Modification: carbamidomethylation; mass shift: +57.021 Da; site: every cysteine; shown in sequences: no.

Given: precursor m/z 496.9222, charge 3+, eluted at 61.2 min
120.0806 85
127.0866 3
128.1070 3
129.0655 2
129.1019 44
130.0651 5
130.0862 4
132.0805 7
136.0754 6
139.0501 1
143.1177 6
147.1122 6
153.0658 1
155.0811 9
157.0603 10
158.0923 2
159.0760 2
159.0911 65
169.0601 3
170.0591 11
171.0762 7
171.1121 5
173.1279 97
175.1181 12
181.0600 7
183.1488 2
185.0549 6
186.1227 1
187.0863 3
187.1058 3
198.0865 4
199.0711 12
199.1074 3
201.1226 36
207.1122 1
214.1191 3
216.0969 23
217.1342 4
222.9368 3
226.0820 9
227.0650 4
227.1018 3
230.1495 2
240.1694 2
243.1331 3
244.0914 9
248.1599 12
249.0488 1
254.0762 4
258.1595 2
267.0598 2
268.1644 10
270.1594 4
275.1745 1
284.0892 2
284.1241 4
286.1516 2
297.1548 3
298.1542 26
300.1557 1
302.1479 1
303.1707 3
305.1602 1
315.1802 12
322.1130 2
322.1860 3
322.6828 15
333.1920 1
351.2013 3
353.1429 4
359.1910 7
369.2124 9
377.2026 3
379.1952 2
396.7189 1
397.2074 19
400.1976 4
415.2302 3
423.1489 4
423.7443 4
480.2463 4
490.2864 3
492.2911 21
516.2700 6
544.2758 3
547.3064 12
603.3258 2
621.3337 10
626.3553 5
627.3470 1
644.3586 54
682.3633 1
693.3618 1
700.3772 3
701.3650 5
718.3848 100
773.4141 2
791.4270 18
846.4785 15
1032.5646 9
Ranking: {"NEGGVWKPEGLFR": "near certain, 99%"}
Modifications: none
Precursor mass error: -4.9 ppm
Share of listed intensity explained: 43%
Backbone bonds with an ion: 8 of 12
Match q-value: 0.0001
Taxon: Mus musculus
Measured neutral mass: 1487.745 Da
Stretches of unproven order: N1-E2, G3-V5, G10-L11
Labelled peaks: 120.0806 [F immonium], 158.0923 [y1-NH3], 159.0911 [W immonium], 175.1181 [y1], 214.1191 [int GGV], 216.0969 [a2], 226.0820 [b2-H2O], 227.0650 [b2-NH3], 244.0914 [b2], 284.0892 [b3-NH3], 284.1241 [int PEG], 300.1557 [int EGL], 305.1602 [y2-NH3], 322.1860 [y2], 397.2074 [int PEGL], 400.1976 [int GGVW], 415.2302 [y7-NH3++], 423.7443 [y7++], 492.2911 [y4], 544.2758 [int PEGLF], 603.3258 [y5-H2O], 621.3337 [y5], 700.3772 [y6-H2O], 701.3650 [y6-NH3], 718.3848 [y6], 846.4785 [y7], 1032.5646 [y8]
Further peaks fit a co-eluting peptide: SLFPGLETK/2 at m/z 496.27, with 147.1122 [y1], 201.1226 [b2], 248.1599 [y2], 377.2026 [y3], 490.2864 [y4], 547.3064 [y5], 644.3586 [y6], 791.4270 [y7]

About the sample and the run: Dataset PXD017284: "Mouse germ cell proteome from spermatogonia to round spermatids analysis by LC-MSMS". Organism(s): Mus musculus. Experimental condition: material: male germ cells; fraction: fraction 3. The proteins underwent trypsin digestion. Instrument = Q Exactive HF; fragmentation = HCD.